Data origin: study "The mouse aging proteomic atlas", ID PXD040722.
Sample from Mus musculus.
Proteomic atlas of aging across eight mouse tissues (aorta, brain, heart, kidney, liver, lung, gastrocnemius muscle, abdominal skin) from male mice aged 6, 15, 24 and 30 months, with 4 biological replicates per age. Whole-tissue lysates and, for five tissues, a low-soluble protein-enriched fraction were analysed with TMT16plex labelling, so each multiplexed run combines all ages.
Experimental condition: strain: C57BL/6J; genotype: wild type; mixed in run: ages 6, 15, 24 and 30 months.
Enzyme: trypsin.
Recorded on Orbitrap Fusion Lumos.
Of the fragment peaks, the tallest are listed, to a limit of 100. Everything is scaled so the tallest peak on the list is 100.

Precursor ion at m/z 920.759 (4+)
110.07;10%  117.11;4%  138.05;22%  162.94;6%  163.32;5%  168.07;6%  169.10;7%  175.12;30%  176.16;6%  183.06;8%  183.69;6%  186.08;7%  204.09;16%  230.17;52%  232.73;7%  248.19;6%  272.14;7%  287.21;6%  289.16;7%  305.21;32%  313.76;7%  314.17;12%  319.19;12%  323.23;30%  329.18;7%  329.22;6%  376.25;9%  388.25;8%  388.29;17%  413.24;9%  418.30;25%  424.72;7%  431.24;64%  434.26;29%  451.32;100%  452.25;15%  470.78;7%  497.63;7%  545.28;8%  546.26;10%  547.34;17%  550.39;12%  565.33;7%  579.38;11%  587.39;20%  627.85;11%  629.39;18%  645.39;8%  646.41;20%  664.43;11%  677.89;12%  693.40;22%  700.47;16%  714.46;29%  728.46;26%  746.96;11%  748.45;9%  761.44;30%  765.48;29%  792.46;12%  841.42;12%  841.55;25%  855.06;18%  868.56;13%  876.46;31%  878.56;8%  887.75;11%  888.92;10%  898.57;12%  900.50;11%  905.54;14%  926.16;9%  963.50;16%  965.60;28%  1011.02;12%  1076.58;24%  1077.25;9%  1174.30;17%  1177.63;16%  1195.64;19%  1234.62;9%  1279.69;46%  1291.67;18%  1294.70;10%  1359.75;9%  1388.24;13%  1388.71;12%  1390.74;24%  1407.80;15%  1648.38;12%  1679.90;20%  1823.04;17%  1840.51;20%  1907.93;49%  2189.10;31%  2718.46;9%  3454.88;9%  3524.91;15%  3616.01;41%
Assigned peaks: 431.24 (y4) | 1907.93 (y15) | 1279.69 (y9) | 305.21 (cleaved tag) | 2189.10 (y18) | 175.12 (y1) | 728.46 (b4-CH4SO) | 841.55 (b5-CH4SO) | 693.40 (b3) | 1840.51 (precursor++) | 587.39 (int GPK(tmtpro)) | 629.39 (b3-CH4SO) | 700.47 (int LGPK(tmtpro)) | 452.25 (b1) | 905.54 (b5) | 1388.24 (y21++) | 898.57 (b6-CH4SO) | 792.46 (b4) | 1011.02 (y16++) | 841.42 (y13++) | 546.26 (y5) | 1359.75 (y20++) | 2718.46 (y20) | 565.33 (b2) | 289.16 (y2) | 272.14 (y2-NH3)
Sequences that fit:
#1 (tmtpro)-M(ox)LQVLGPK(tmtpro)PALPEGTEDTAK(tmtpro)EDAANR: firm, 99%
Elemental formula: C141[13C]21H270N36[15N]6O51S
Monoisotopic mass: 3679.0072 Da
Explained intensity: 32%
Bonds covered: 15 of 25
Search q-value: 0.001
Precursor neutral mass: 3679.007 Da